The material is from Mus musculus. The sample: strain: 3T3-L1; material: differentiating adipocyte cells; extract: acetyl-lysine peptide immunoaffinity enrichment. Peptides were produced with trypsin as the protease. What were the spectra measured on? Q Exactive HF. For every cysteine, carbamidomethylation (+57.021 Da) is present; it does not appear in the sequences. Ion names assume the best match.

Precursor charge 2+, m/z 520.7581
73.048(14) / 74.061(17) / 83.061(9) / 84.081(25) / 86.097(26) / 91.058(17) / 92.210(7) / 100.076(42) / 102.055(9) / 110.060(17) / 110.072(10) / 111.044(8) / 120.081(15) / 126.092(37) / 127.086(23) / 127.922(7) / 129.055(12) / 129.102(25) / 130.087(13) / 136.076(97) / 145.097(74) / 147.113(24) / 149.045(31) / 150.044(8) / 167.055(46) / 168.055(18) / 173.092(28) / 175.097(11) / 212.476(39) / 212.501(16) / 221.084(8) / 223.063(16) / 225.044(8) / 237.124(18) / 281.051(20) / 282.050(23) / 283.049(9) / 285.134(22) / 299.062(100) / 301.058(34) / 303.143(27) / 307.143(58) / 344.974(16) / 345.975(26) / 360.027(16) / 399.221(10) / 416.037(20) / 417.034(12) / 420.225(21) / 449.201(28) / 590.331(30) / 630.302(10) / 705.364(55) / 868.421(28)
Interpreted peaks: y1 147.113; y2 307.143; y3 420.225; y4 590.331; y5 705.364; y6 868.421; b2 173.092; y1-H2O 129.102; y1-NH3 130.087; a2 145.097; internal-DK(ac)L 399.221; internal-YDK(ac) 449.201; T immonium 74.061; K-NH3 immonium 84.081; L/I immonium 86.097; K(ac)-NH3 immonium 126.092; Y immonium 136.076
Proposed sequence: ATYDK(ac)LCK - very strong
Calculated monoisotopic mass: 1039.5008 Da | Precursor error: +0.8 ppm | Share of listed intensity explained: 44% | Bonds covered: 6 of 7 | Protein match: Small ribosomal subunit protein eS25 (Rps25, P62852) | Species: Mus musculus | Order taken from the database: A1-T2